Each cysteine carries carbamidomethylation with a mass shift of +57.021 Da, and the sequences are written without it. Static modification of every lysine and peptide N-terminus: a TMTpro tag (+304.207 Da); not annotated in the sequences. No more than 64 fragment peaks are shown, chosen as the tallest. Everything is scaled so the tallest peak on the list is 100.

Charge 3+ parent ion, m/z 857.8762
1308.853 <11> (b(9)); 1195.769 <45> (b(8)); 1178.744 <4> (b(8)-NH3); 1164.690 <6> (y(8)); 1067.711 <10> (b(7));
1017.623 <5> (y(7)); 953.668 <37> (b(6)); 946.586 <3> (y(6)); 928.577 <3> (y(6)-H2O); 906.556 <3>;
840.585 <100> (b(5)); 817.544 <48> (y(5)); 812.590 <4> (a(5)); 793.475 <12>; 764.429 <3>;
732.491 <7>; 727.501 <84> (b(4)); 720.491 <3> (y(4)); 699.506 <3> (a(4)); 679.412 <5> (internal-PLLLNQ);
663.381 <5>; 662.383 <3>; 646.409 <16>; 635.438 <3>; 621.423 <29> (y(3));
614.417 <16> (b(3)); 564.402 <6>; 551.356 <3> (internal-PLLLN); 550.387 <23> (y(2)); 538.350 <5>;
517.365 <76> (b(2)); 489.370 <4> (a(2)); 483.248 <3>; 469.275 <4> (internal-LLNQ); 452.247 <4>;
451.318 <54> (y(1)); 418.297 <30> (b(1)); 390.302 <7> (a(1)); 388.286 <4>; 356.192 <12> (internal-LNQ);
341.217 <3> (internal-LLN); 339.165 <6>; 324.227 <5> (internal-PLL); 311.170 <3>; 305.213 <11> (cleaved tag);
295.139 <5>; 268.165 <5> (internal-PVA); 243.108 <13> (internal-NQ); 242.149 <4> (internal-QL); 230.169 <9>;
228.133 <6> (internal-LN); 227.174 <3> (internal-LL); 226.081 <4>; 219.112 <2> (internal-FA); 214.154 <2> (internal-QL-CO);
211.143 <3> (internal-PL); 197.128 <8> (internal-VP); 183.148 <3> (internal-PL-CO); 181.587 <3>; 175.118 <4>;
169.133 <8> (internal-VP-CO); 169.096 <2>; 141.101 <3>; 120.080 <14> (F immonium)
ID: LVPLLLNQLVFAEPVAVK, 99%
Modifications: only the fixed ones
Calculated monoisotopic mass: 2570.6061 Da
Intensity explained: 87%
Backbone bonds with an ion: 17 of 17
From protein: Protein-associating with the carboxyl-terminal domain of ezrin (Scyl3, Q9DBQ7)
Position in protein: 290-307
Protein's organism: Mus musculus
Measured neutral mass: 2570.607 Da
Residues the ladder does not order: none

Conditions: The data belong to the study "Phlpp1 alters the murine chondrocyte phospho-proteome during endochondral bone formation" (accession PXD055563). The sample originates from Mus musculus. Sample conditions: material: chondrocytes; extract: total protein (unenriched); fraction: 11. Proteolytic enzyme: trypsin. Mass spectrometer: Orbitrap Fusion Lumos.